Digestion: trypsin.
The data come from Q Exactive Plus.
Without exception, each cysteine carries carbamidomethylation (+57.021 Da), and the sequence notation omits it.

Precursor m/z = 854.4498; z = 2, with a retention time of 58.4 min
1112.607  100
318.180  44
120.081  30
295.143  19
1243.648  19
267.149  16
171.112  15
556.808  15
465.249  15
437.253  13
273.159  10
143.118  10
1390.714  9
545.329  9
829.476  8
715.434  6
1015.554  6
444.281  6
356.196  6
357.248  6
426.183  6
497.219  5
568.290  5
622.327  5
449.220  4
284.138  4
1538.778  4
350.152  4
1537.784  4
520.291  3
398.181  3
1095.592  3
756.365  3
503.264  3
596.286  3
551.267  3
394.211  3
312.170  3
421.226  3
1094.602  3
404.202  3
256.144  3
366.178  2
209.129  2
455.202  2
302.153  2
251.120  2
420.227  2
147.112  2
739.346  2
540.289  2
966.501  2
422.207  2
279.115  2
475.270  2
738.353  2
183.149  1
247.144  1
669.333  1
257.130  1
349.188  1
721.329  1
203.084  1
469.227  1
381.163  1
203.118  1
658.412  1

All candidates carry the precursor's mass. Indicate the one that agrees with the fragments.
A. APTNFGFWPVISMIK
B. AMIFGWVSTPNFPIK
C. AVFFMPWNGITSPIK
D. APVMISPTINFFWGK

Option C. Matched b and y ions: 1 for A, 3 for B, 18 for C and 1 for D.

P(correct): 0.99
Assignments: 120.08 -> imm F, 143.12 -> a2, 147.11 -> y1, 171.11 -> b2, 247.14 -> int. VF, 251.12 -> int. FM-CO, 256.14 -> int. PW-CO, 267.15 -> int. FF-CO, 279.12 -> int. FM, 284.14 -> int. PW, 295.14 -> int. FF, 318.18 -> b3, 357.25 -> y3, 394.21 -> int. VFF, 398.18 -> int. PWN, 426.18 -> int. FFM, 437.25 -> a4, 444.28 -> y4, 455.20 -> int. PWNG, 465.25 -> b4, 545.33 -> y5, 556.81 -> y10++, 568.29 -> a5, 596.29 -> b5, 622.33 -> y11++, 658.41 -> y6, 669.33 -> int. PWNGIT, 715.43 -> y7, 829.48 -> y8, 1015.55 -> y9, 1094.60 -> y10-H2O, 1112.61 -> y10, 1243.65 -> y11, 1390.71 -> y12, 1537.78 -> y13, 1538.78 -> y13 M+1